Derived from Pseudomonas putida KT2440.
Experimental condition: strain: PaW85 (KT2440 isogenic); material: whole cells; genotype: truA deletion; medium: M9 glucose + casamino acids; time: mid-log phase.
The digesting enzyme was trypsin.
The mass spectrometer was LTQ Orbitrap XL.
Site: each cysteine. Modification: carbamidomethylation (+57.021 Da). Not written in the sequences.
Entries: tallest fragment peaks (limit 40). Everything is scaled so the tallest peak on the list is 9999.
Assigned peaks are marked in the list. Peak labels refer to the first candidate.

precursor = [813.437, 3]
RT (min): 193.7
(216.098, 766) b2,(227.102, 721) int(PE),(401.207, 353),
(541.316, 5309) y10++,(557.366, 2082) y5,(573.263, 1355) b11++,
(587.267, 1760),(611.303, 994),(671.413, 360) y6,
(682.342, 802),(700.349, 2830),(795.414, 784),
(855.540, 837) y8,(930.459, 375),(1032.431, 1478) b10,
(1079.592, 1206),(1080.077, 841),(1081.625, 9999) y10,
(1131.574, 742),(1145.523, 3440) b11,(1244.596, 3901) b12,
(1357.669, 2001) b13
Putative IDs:
1. SQGSEFSHTALVLPEALNPVLTK, 0.90
Mods: none; Formula: C109H176N28O35; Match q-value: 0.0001; Protein match: RecBCD enzyme subunit RecD (recD, Q88DZ6); Residues: 626-648; Organism: Pseudomonas putida; Observed mass: 2437.289 Da